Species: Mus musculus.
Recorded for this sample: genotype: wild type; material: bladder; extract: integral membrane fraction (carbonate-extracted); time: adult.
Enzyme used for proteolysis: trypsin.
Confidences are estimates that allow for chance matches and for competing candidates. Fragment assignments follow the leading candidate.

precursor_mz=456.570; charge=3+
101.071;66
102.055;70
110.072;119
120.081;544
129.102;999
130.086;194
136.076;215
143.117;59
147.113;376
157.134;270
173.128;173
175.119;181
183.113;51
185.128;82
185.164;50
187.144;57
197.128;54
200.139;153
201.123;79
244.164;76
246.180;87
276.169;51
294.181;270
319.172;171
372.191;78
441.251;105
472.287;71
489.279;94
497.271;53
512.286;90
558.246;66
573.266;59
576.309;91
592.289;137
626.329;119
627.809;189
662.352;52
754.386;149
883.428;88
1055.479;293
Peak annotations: y1-H2O at 129.102, F immonium at 120.081, y1 at 147.113, y9 at 1055.479, a2 at 157.134, y2 at 294.181, y1-NH3 at 130.086, y11++ at 627.809, internal AK at 200.139, y7 at 754.386, y10++ at 592.289, y5 at 626.329, y3 at 441.251, y4 at 512.286, y8 at 883.428, b2 at 185.128, E immonium at 102.055, y2-H2O at 276.169
Top candidate: IAKD[Carbamidomethyl]EGANAFFK
Reliability: likely
Other contenders: IAKDE[Carbamidomethyl]GANAFFK [long shot]; IAK[Carbamidomethyl]DEGANAFFK [long shot]
The doubt is over which residue is modified.
Protein match: ADP/ATP translocase 1 (Slc25a4, P48962); Taxon: Mus musculus